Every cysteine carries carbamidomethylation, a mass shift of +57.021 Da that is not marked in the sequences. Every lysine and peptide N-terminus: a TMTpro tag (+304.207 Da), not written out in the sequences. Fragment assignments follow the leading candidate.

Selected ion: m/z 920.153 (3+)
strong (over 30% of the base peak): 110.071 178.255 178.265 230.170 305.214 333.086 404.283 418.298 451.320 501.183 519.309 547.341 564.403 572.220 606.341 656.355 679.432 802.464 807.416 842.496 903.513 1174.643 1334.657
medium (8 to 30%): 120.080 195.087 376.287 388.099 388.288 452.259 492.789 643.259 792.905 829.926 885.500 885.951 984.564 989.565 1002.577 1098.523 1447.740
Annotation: 451.32 y1 | 564.40 y2 | 679.43 y3 | 842.50 y4 | 989.57 y5 | 1174.64 y7 | 656.36 y8++ | 404.28 b1 | 519.31 b2 | 606.34 b3 | 802.46 b5 | 903.51 b6 | 1002.58 b7 | 1334.66 b10 | 1447.74 b11 | 792.91 b12++ | 885.50 b6-H2O | 984.56 b7-H2O | 376.29 a1 | 195.09 internal HG | 333.09 internal CGD | 110.07 imm. H | 120.08 imm. F | 305.21 intact tag
Peptide call: VDSPVTVCGDIHGQFYDLK (confidence 0.99)
Modifications: only the fixed ones
Explained intensity: 66%
Bonds covered: 14 of 18
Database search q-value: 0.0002
From protein: Serine/threonine-protein phosphatase 4 catalytic subunit (Ppp4c, P97470)
Taxon: Mus musculus
Precursor neutral mass: 2757.437 Da

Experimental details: The analysed material came from Mus musculus. Protease for the digest: trypsin. Peptides were fragmented with HCD and the spectra were recorded on Orbitrap Fusion Lumos.